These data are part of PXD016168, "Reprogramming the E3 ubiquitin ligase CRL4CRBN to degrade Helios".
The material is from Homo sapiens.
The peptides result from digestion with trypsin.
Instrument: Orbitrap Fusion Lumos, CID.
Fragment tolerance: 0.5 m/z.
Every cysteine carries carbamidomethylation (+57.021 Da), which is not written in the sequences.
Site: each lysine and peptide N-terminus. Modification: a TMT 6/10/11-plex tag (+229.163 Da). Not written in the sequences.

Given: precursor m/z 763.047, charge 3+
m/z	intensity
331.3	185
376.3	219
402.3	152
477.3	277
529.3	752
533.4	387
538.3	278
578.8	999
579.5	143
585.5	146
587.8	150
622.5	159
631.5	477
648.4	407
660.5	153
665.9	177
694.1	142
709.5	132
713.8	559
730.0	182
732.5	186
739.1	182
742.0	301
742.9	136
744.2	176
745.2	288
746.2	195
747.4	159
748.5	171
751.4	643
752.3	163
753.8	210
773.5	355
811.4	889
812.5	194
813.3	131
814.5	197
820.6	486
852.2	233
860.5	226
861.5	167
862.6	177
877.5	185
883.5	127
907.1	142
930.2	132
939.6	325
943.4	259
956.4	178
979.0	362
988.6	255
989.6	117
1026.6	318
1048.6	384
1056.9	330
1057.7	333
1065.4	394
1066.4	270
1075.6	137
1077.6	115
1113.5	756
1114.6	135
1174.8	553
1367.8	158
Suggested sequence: LEGMLSQSVSSQYN[+0.9840]MAGVR
Estimated confidence: secure
Close rivals: n/a
Formula: C93[13C]4H160N25[15N]O33S2
Monoisotopic mass: 2286.1187 Da
Matched intensity: 56%
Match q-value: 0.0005
Protein's organism: Homo sapiens
Observed mass: 2286.119 Da
Annotation: 331.3 y3+ | 402.3 y4+ | 529.3 b3+ | 533.4 y5+ | 578.8 b9-H2O++ | 587.8 b9++ | 622.5 b10-H2O++ | 631.5 b10++ | 648.4 y6+ | 660.5 b4+ | 665.9 b11-H2O++ | 730.0 b12-H2O++ | 739.1 b12++ | 773.5 b5+ | 811.4 y7+ | 812.5 y7+ isotope | 814.5 y15++ | 820.6 b13++ | 860.5 b6+ | 939.6 y8+ | 979.0 b16++ | 988.6 b7+ | 989.6 b7+ isotope | 1026.6 y9+ | 1056.9 b18++ | 1075.6 b8+ | 1113.5 y10+ | 1114.6 y10+ isotope | 1174.8 b9+